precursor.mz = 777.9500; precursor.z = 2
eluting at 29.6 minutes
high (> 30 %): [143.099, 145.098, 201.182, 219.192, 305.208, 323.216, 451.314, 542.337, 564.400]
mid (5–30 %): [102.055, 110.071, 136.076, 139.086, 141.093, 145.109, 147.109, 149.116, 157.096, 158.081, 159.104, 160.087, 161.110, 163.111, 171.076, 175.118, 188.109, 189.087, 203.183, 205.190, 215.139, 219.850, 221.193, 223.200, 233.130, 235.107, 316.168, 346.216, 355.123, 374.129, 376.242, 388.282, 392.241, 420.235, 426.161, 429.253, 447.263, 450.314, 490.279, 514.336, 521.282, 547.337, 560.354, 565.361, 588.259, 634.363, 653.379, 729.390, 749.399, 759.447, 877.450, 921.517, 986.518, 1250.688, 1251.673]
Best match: (itraq8)-SEIDQLNK(itraq8)
Match confidence: 0.99
Precursor error: -1.3 ppm; Intensity explained: 18%; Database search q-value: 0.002; Residues whose order the peaks leave open: none
Annotation: y1 (451.31) | y2 (565.36) | y5 (921.52) | b1 (392.24) | b2 (521.28) | b3 (634.36) | b4 (749.40) | b5 (877.45) | Imm-E (102.06) | whole tag (305.21)

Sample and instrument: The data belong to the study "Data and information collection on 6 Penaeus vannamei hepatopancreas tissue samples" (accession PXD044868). organism=Penaeus vannamei. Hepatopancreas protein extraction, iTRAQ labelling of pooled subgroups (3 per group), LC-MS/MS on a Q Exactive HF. Conditions of this sample: material: hepatopancreas; treatment: white spot syndrome virus infection; time: 12 h post infection. enzyme=trypsin. The peptides were measured on Q Exactive HF.